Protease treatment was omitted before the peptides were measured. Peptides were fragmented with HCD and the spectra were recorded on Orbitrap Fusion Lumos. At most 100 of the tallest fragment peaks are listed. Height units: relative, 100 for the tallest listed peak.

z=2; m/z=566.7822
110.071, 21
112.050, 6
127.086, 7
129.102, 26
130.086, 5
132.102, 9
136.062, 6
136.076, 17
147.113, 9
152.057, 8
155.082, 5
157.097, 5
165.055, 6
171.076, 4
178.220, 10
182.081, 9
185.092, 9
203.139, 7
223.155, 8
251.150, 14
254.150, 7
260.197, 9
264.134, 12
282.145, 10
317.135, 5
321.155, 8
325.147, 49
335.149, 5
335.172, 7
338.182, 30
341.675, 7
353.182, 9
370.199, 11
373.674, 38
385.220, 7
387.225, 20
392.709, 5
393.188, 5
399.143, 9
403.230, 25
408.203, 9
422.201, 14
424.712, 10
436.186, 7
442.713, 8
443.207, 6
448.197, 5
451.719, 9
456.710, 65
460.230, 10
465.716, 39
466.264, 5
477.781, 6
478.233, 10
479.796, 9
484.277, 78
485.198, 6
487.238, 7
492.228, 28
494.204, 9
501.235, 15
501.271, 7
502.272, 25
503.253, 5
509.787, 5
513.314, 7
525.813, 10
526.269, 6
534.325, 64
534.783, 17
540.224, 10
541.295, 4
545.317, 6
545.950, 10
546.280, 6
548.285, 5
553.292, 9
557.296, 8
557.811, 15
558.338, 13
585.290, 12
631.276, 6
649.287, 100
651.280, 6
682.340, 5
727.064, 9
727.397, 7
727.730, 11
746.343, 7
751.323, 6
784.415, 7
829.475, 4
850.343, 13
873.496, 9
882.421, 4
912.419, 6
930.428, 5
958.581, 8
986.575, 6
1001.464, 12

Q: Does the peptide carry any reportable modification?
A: Modified: yes (oxidation on M5).

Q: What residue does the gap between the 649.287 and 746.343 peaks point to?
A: Subtraction gives 97.056, which matches the residue mass of proline (P) (97.053).

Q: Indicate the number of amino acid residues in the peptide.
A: 10 residues in total.

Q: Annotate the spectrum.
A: 132.102: y1; 203.139: y2; 387.225: y4; 484.277: y5; 882.421: y8; 251.150: b2; 649.287: b5; 325.147: b5^2; 746.343: b6; 373.674: b6^2; 422.201: b7^2; 930.428: b8; 465.716: b8^2; 1001.464: b9; 501.235: b9^2; 466.264: y5-H2O; 370.199: b3-H2O; 585.290: b5-CH4SO; 631.276: b5-H2O; 682.340: b6-CH4SO; 912.419: b8-H2O; 456.710: b8-H2O^2; 492.228: b9-H2O^2; 223.155: a2; 534.783: p-CH4SO^2; 157.097: int PS-CO; 185.092: int PS; 264.134: int PPS-H2O; 282.145: int PPS; 353.182: int PPSA; 399.143: int HNM[Oxidation]; 110.071: imm H

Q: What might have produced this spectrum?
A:
  HLHNM[Oxidation]PPSAL	near certain, 99%

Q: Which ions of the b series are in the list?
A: b2, b5, b6, b7, b8 and b9.

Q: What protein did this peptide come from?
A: Myocyte-specific enhancer factor 2C (MEF2C, Q06413), residues 354 to 363.

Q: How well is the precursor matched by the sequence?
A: The error is +0.3 ppm relative to the theoretical m/z of 566.7820.

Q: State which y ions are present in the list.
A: y1, y2, y4, y5 and y8.